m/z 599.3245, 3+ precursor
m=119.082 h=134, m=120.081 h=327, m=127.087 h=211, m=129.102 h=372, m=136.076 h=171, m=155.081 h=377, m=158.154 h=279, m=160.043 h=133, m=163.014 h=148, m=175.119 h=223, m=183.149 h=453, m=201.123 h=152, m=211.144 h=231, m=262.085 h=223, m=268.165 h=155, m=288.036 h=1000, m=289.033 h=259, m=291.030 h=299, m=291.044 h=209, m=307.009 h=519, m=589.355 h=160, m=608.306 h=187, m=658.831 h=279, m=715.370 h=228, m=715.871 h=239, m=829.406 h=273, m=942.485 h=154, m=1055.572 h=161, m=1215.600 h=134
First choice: VGPLLTC[+57.0215]LLGH[+57.0215]QFQR
Reliability: 0.70
Measured neutral mass: 1794.952 Da
Labelled peaks:
m=119.082 h=134 "n/a", m=120.081 h=327 "imm F", m=127.087 h=211 "n/a", m=129.102 h=372 "a2", m=136.076 h=171 "n/a", m=155.081 h=377 "n/a", m=158.154 h=279 "n/a", m=160.043 h=133 "n/a", m=163.014 h=148 "n/a", m=175.119 h=223 "y1", m=183.149 h=453 "n/a", m=201.123 h=152 "n/a", m=211.144 h=231 "n/a", m=262.085 h=223 "n/a", m=268.165 h=155 "internal GPL", m=288.036 h=1000 "n/a", m=289.033 h=259 "n/a", m=291.030 h=299 "n/a", m=291.044 h=209 "n/a", m=307.009 h=519 "n/a", m=589.355 h=160 "n/a", m=608.306 h=187 "y9 2+", m=658.831 h=279 "y10 2+", m=715.370 h=228 "y11 2+", m=715.871 h=239 "y11 2+ 13C", m=829.406 h=273 "y6", m=942.485 h=154 "y7", m=1055.572 h=161 "y8", m=1215.600 h=134 "y9"

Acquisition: Species of origin: Rattus norvegicus. Sample conditions: method: nanoLC-MS/MS, data-dependent acquisition, label-free. Peptides were produced with trypsin as the protease.